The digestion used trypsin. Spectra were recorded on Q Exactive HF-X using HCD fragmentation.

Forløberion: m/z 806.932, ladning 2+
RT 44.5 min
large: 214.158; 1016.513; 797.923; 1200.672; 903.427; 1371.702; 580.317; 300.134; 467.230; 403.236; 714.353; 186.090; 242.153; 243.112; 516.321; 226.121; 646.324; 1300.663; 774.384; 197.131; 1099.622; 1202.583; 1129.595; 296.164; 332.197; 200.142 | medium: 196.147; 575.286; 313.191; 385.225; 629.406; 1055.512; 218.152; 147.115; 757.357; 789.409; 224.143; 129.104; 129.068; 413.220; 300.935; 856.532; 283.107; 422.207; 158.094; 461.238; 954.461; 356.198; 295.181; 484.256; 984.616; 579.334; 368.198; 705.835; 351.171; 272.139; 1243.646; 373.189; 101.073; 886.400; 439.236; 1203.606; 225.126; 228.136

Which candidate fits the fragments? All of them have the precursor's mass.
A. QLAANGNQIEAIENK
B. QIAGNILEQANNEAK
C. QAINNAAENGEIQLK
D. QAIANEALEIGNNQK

B

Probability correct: 0.99
Assignments: 101.073 [a1]; 129.068 [int AG]; 129.104 [y1-H2O]; 147.115 [y1]; 200.142 [y2-H2O]; 214.158 [a2]; 218.152 [y2]; 224.143 [b2-H2O]; 225.126 [b2-NH3]; 228.136 [int NI]; 242.153 [b2]; 243.112 [int AGN]; 295.181 [b3-H2O]; 296.164 [b3-NH3]; 313.191 [b3]; 356.198 [int IAGN]; 461.238 [y4]; 467.230 [b5-NH3]; 484.256 [b5]; 575.286 [y5]; 579.334 [b6-H2O]; 580.317 [b6-NH3]; 646.324 [y6]; 757.357 [y7-NH3]; 774.384 [y7]; 797.923 [prec-H2O^2]; 886.400 [y8-NH3]; 903.427 [y8]; 1016.513 [y9]; 1129.595 [y10]; 1243.646 [y11]; 1300.663 [y12]; 1371.702 [y13]
Another precursor seems to contribute: ANNITDQNLIIAGQK/2 at m/z 806.95, with 186.090 [b2]; 300.134 [b3]; 332.197 [y3]; 403.236 [y4]; 413.220 [b4]; 516.321 [y5]; 629.406 [y6]; 856.532 [y8]; 1099.622 [y10]; 1200.672 [y11]